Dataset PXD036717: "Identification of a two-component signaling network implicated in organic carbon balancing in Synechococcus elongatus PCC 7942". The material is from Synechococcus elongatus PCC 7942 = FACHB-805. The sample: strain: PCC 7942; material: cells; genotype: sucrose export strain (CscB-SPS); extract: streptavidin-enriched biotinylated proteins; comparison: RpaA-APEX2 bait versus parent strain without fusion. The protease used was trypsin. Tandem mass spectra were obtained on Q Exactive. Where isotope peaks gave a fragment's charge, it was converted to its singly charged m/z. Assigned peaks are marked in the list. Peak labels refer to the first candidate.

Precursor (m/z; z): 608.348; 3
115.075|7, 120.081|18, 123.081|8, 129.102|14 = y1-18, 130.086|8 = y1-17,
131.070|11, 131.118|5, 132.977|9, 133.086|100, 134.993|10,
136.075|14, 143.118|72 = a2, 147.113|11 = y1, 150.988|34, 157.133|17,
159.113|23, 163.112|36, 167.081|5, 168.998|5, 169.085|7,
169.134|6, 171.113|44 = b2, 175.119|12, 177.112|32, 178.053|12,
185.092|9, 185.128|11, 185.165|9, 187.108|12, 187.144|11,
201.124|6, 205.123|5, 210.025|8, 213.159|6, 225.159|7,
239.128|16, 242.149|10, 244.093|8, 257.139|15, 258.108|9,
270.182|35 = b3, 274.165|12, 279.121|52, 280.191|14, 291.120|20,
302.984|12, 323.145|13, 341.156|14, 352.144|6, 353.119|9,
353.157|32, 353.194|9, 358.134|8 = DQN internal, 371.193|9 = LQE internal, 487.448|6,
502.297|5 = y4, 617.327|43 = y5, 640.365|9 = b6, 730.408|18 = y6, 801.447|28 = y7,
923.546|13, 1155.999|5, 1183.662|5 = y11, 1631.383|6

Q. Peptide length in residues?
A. Residues: 17.

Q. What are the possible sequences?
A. GIVLQEPSVVAIDQNLK
P(correct): 99%

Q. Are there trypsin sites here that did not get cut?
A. Zero missed sites.

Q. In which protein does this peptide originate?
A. Cell shape-determining protein MreB (mreB, Q31RI7), residues 30 to 46.

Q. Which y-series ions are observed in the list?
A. y1, y4, y5, y6, y7 and y11.